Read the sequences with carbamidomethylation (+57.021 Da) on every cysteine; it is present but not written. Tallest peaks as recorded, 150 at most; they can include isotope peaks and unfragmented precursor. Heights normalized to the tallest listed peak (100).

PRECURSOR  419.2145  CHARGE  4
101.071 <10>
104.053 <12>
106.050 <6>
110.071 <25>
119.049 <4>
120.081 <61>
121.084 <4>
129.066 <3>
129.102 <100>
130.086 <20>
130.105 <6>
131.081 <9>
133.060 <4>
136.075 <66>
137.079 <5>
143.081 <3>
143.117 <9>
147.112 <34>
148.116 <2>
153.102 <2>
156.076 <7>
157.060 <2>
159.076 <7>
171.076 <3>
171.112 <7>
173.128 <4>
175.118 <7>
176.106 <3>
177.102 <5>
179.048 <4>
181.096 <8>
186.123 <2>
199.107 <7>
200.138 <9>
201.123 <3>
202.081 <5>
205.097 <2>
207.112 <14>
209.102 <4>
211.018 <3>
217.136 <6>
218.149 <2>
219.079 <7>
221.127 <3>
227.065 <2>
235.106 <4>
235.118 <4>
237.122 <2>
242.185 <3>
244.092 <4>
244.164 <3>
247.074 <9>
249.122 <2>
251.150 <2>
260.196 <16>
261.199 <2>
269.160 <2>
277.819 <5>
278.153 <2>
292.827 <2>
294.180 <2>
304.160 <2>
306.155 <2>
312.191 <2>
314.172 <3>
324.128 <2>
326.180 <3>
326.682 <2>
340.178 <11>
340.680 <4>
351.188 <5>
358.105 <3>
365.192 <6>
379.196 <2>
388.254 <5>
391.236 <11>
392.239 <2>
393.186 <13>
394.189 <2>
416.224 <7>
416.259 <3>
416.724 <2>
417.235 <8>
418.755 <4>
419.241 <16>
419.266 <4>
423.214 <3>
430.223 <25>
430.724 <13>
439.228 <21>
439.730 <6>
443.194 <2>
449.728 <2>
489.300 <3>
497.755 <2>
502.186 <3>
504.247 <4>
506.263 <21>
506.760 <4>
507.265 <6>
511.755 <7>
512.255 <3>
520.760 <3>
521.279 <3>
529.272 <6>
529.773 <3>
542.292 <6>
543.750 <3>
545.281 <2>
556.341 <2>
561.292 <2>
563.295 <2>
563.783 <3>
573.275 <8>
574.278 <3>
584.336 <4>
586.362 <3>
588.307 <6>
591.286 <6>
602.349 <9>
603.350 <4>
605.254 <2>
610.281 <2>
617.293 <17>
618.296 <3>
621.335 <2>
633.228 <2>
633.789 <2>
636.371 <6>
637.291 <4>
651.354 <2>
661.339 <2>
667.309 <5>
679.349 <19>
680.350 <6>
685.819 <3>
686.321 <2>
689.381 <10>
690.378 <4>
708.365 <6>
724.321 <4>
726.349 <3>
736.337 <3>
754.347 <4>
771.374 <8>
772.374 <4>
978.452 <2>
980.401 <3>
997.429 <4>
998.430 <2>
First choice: SAKPSAHPTYQDMIK - high
PTMs: none
Calculated mass: 1672.8243 Da
Matched intensity: 53%
Backbone bonds with an ion: 9 of 14
From protein: Late histone H1-like (LOC116294630, A0A6P8HP23)
Stretches of unproven order: S1-A2, K3-A6, P8-T9
Labelled peaks: 101.07: Imm-Q | 104.05: Imm-M | 110.07: Imm-H | 129.10: y_1-H2O+ | 130.09: y_1-NH3+ | 130.11: y_1-H2O+ iso1 | 131.08: a_2+ | 136.08: Imm-Y | 137.08: Imm-Y iso1 | 147.11: y_1+ | 148.12: y_1+ iso1 | 159.08: b_2+ | 242.19: y_2-H2O+ | 260.20: y_2+ | 261.20: y_2+ iso1 | 269.16: b_3-H2O+ | 306.16: internal-AHP | 340.18: b_7++ | 340.68: b_7++ iso1 | 391.24: y_3+ | 392.24: y_3+ iso1 | 393.19: internal-PSAH | 394.19: internal-PSAH iso1 | 430.22: b_9-H2O++ | 430.72: b_9-H2O++ iso1 | 439.23: b_9++ | 439.73: b_9++ iso1 | 506.26: y_4+ | 507.27: y_4+ iso1 | 511.76: b_10-H2O++ | 512.26: b_10-H2O++ iso1 | 520.76: b_10++ | 542.29: b_6+ | 591.29: internal-PSAHPT | 605.25: internal-PTYQD | 617.29: y_5-NH3+ | 618.30: y_5-NH3+ iso1 | 633.79: b_12-NH3++ | 637.29: y_11-NH3++ | 651.35: a_7+ | 661.34: b_7-H2O+ | 679.35: b_7+ | 680.35: b_7+ iso1 | 685.82: y_12-NH3++ | 686.32: y_12-NH3++ iso1 | 978.45: y_8-NH3+

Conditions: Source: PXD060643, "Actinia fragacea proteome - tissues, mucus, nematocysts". Sample: Actinia fragacea. Conditions of this sample: extract: SDT buffer protein extract, trypsin digest. Digestion was done with trypsin. Instrument | Q Exactive HF.